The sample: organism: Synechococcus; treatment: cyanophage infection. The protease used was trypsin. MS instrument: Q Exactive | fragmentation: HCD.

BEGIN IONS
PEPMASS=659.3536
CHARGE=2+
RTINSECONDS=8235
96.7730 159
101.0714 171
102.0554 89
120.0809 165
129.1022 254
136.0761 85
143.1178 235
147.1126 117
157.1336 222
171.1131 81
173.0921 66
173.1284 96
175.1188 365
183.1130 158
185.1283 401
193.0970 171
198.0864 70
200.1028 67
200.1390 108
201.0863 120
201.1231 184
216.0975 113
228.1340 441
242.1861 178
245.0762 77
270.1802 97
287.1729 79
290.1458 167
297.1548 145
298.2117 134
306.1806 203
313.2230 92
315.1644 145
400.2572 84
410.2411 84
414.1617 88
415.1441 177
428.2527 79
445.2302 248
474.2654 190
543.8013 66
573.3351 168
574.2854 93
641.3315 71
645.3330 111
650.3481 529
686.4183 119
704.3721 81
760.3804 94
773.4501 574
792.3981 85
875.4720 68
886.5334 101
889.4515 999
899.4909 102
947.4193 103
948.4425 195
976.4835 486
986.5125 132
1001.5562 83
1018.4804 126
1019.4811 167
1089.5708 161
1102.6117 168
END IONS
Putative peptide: QSTDISLVAIDR (almost certain)
Molecular formula: C55H96N16O21
Theoretical neutral mass: 1316.6936 Da
Error: -0.7 ppm
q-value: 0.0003
Observed mass: 1316.693 Da
Stretches of unproven order: Q1-S2, A9-I10
Assigned peaks: 175.1188 y1 +R, 290.1458 y2 +D, 474.2654 y4 +AI, 573.3351 y5 +V, 686.4183 y6 +L, 773.4501 y7 +S, 886.5334 y8 +I, 1001.5562 y9 +D, 1102.6117 y10 +T, 216.0975 b2 +QS, 198.0864 b2-H2O, 414.1617 b4-H2O, 415.1441 b4-NH3, 101.0714 a1, 650.3481 precursor-H2O^2